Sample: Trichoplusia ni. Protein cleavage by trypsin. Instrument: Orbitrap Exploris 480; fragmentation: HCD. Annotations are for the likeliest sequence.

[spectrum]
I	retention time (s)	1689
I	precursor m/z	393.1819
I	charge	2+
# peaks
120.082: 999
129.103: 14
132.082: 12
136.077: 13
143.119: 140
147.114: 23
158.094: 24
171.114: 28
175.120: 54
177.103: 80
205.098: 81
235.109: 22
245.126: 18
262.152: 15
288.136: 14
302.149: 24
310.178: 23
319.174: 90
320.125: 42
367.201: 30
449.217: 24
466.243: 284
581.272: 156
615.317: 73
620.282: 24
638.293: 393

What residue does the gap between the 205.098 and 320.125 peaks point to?
A gap of 115.027 fits aspartate (D), residue mass 115.027.

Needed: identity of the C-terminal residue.
R = arginine.

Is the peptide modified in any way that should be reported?
Nope.

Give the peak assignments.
[(120.082, "immonium F"), (158.094, "y1-NH3"), (175.120, "y1"), (177.103, "a2"), (205.098, "b2"), (245.126, "y2-NH3"), (262.152, "y2"), (302.149, "y3-NH3"), (319.174, "y3"), (320.125, "b3"), (449.217, "y4-NH3"), (466.243, "y4"), (581.272, "y5"), (620.282, "y6-H2O"), (638.293, "y6")]

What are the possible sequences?
FGDFGSR [0.99]

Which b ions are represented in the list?
b2 and b3.

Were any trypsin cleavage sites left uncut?
Missed cleavages: none.